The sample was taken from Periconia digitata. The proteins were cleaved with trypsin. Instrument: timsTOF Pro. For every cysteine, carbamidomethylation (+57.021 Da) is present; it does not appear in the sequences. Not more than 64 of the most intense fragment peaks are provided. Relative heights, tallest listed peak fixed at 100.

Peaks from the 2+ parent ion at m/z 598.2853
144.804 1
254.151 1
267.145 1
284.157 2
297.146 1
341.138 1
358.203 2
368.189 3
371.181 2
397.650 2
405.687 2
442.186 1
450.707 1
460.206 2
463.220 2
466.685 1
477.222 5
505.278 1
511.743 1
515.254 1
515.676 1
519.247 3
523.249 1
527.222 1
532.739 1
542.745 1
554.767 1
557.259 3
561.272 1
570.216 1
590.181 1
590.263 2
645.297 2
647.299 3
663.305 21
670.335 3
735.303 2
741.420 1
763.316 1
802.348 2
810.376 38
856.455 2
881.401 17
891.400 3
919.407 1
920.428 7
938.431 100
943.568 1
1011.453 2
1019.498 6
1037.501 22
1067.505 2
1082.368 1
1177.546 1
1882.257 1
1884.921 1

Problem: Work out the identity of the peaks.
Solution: 297.146 b4-H2O+, 368.189 b5-H2O+, 405.687 y6++, 460.206 y4-NH3+, 477.222 y4+, 515.254 b6-H2O+, 519.247 y9++, 554.767 y10++, 645.297 y5-H2O+, 663.305 y5+, 810.376 y6+, 881.401 y7+, 920.428 y8-H2O+, 938.431 y8+, 1019.498 y9-H2O+, 1037.501 y9+

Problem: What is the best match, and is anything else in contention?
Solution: SAVGAFWNTDK
P(correct): 99%

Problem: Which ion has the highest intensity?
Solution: The annotation at m/z 938.431 is y8+, which stands for the last 8 residues (GAFWNTDK), charge 1+.